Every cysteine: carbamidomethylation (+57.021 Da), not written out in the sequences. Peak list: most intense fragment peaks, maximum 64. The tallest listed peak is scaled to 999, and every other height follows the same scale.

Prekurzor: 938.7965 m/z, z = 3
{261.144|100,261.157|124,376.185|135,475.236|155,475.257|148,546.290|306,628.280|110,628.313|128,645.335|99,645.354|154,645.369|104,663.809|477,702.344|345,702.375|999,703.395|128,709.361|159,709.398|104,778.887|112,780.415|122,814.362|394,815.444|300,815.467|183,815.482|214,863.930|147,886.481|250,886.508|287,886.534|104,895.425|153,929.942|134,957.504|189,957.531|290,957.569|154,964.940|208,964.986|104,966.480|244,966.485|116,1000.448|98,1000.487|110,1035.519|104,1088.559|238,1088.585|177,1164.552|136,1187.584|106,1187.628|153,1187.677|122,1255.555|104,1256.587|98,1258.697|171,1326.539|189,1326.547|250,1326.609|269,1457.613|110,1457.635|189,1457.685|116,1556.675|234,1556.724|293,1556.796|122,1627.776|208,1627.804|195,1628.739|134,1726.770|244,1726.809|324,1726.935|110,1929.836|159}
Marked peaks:
| m/z | ion |
|---|---|
| 261.157 | y3 |
| 376.185 | y4 |
| 475.257 | y5 |
| 546.290 | y6 |
| 645.354 | y7 |
| 702.375 | y8 |
| 815.467 | y9 |
| 886.508 | y10 |
| 957.531 | y11 |
| 1088.585 | y12 |
| 1187.628 | y13 |
| 1258.697 | y14 |
| 709.398 | b8 |
| 780.415 | b9 |
| 966.485 | b11 |
| 1255.555 | b13 |
| 1326.609 | b14 |
| 1457.635 | b15 |
| 1556.724 | b16 |
| 1627.776 | b17 |
| 1726.809 | b18 |
Peptide matches:
- LPGEGAALADACEAMVAVMAALGVAVDGGK - 99%
Modified residues: only the fixed ones; Chemical formula: C119H200N32O40S3; Calculated mass: 2813.3762 Da; Matched intensity: 40%; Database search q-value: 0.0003; Source protein: Phosphoribosylformylglycinamidine synthase (PFAS, O15067); Observed mass: 2813.368 Da; Order not fixed by the main ion series: L1-L8, D10-A11, C12-E13, G28-K30

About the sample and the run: The sample under study is from Homo sapiens. The study asks how the EZH2 inhibitor tazemetostat (EPZ-6438) changes the proteome of BAP1- and CDKN2A-proficient pleural mesothelioma cells grown as spheroids, and the cargo of their extracellular vesicles. Spheroids were cultured for 72 h with or without 10 µM EPZ-6438, and cell lysates and vesicles isolated by tangential flow filtration were compared by label-free proteomics. Sample conditions: strain: MSTO-211H; health: malignant pleural mesothelioma; material: spheroid cell lysate; treatment: EPZ-6438 (tazemetostat); dose: 10 µM; time: 72 h; setting: multicellular spheroids; method: micro-LC C18, TripleTOF 5600+, positive mode. The digest was prepared with trypsin.